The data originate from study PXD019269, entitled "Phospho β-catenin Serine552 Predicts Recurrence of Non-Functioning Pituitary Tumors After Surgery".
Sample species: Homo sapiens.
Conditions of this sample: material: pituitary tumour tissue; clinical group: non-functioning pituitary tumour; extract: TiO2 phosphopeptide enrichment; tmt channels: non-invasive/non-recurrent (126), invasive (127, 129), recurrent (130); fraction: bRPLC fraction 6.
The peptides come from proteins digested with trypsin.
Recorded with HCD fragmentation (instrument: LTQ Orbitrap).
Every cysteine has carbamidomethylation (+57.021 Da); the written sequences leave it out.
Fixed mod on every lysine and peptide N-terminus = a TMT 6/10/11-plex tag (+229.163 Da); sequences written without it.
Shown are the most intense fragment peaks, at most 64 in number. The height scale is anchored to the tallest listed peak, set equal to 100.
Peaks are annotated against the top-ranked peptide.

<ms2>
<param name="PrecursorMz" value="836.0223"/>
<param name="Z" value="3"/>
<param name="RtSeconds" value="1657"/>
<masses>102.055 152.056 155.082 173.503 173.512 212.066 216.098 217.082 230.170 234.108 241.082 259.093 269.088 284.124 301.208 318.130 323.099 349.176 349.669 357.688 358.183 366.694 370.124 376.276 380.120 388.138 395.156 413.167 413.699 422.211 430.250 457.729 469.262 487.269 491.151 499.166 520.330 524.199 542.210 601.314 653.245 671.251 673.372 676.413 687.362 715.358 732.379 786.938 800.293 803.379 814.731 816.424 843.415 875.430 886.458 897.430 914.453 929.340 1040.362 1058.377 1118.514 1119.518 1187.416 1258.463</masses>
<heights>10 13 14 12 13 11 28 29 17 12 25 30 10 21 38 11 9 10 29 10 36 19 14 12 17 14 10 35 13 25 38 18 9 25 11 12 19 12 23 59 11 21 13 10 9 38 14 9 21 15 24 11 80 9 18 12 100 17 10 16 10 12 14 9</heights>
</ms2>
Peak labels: 234.108 y2, 301.208 b1, 430.250 b2, 487.269 b3, 601.314 b4, 715.358 b5, 843.415 b6, 914.453 b7, 102.055 y1-H2O, 216.098 y2-H2O, 217.082 y2-NH3, 318.130 y3-NH3, 469.262 b3-H2O, 897.430 b7-NH3, 687.362 a5, 886.458 a7, 284.124 internal-PGE, 370.124 internal-EEE-H2O, 388.138 internal-EEE, 413.167 internal-PGEE, 542.210 internal-PGEEE, 671.251 internal-PGEEEE, 230.170 cleaved tag
Putative peptide: AEGNNQAPGEEEEEEEEATNT
ID confidence: 90%
Calculated mass: 2505.0466 Da
Share of listed intensity explained: 52%
Cleavages seen: 8 of 20
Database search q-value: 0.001
Source protein: Chromogranin-A (CHGA, P10645)
Observed mass: 2505.045 Da
Specificity: one end was not made by the enzyme
Order not shown by the fragments: P8-T19, N20-T21